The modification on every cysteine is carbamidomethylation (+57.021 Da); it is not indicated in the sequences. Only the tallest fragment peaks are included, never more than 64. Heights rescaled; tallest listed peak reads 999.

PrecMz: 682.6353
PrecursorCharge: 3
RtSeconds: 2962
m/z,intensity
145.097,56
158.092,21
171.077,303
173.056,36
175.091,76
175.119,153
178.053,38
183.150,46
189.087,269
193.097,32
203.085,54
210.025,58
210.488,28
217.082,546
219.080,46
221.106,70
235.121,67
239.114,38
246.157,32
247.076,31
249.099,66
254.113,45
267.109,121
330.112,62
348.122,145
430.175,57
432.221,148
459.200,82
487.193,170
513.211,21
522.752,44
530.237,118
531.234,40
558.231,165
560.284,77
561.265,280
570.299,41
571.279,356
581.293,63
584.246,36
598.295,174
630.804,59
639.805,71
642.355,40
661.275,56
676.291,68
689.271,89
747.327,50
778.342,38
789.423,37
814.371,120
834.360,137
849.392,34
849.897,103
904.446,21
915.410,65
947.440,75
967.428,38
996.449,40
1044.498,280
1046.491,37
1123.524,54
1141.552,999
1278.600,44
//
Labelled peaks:
- y1 +R, 175.119
- y4 +GAE, 432.221
- y5 +E, 561.265
- y6 +D, 676.291
- y7 +A, 747.327
- y8 +S, 834.360
- y9 +L, 947.440
- y10 +P, 1044.498
- y10^2, 522.752
- y11 +P, 1141.552
- y11^2, 571.279
- y12 +H, 1278.600
- y12^2, 639.805
- y15^2 +GYE, 814.371
- y16^2 +A, 849.897
- y17^2 +M, 915.410
- b2 +TD, 217.082
- b3 +M, 348.122
- y1-NH3, 158.092
- y12-H2O^2, 630.804
- b3-H2O, 330.112
- a2, 189.087
- internal MA-CO, 175.091
- internal MA, 203.085
- internal DM-CO, 219.080
- internal HP, 235.121
- internal EH-CO, 239.114
- internal DM, 247.076
- internal EH-H2O, 249.099
- internal EH, 267.109
- internal YEH, 430.175
- internal GYEH, 487.193
- internal PPLSAD, 581.293
Call: TDMAGYEHPPLSADEGAER (0.99)
Theoretical neutral mass: 2044.8796 Da
Bond coverage: 13 of 18
Observed mass: 2044.884 Da
Residues whose order the peaks leave open: T1-D2, G5-E7, G16-E18

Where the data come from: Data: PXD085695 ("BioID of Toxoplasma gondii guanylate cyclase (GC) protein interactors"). organism=Toxoplasma gondii RH. Sample details: strain: RH; material: tachyzoites (purified from human foreskin fibroblasts); treatment: biotin 160 µM; time: 18 h; medium: D10 medium on human foreskin fibroblasts; extract: streptavidin pull-down of biotinylated proteins, on-bead trypsin digest. Proteolysis: trypsin. The mass spectrometer used for acquisition was Q Exactive.